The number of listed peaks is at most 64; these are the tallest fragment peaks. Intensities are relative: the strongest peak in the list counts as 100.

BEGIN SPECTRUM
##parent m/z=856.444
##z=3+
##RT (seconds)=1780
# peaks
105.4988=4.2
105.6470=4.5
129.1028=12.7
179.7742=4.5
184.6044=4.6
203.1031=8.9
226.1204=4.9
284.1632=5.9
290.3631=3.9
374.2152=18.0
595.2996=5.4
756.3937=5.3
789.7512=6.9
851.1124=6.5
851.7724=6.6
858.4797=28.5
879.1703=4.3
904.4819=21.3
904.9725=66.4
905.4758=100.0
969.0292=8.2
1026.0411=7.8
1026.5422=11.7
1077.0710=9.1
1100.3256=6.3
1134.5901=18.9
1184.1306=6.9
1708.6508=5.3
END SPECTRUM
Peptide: TTVDTNKPQAPIILRDEEGDGAAR [toss-up]
Neutral mass: 2566.310 Da
Identified fragments:
  203.1031 b2
  284.1632 b3-18
  374.2152 y4
  756.3937 y14^2+
  904.4819 y17^2+

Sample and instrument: Organism: Saccharomyces cerevisiae. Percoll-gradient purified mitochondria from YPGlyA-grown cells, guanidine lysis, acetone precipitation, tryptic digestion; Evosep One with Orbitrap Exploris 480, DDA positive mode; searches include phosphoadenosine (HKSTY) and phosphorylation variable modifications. The sample: material: mitochondria; genotype: wild type; method: Orbitrap Exploris 480, DDA positive mode. Peptides were generated by digestion with trypsin. Precursors were fragmented using HCD.